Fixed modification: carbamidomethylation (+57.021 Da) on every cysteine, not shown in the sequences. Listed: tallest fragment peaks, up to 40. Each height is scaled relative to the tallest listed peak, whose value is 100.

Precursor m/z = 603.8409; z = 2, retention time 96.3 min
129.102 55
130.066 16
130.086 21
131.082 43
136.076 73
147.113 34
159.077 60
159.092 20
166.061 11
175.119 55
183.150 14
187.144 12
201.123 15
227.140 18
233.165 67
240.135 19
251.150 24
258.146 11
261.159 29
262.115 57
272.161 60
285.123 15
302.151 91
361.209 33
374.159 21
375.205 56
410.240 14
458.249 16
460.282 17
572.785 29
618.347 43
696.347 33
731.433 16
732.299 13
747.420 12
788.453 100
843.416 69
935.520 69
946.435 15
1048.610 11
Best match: SALFGLGTVVDK
Probability correct: 0.99
Calculated mass: 1205.6656 Da
Precursor error: +1.4 ppm
Backbone bonds with an ion: 8 of 11
Protein: Uncharacterized protein (A0A8R2R7P3)
Location: 467-478
Neutral mass: 1205.667 Da
Annotated peaks:
788.453	y8
935.520	y9
159.077	b2
272.161	b3
375.205	int FGLG
129.102	y1-H2O
618.347	y6
131.082	a2
147.113	y1
361.209	y3
130.086	y1-NH3
240.135	int GTV-H2O
460.282	y4
731.433	y7
1048.610	y10
258.146	int GTV

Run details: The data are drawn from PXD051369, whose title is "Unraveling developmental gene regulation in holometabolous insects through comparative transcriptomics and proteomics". The sample was obtained from Bombyx mori. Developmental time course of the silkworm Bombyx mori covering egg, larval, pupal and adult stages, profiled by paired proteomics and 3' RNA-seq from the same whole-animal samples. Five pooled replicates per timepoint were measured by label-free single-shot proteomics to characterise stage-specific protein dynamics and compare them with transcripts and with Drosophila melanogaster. Conditions of this sample: material: whole animal; time: egg, freshly laid (white); stage: egg. Peptides were generated by digestion with trypsin. Peptides were fragmented with HCD and the spectra were recorded on Orbitrap Exploris 480.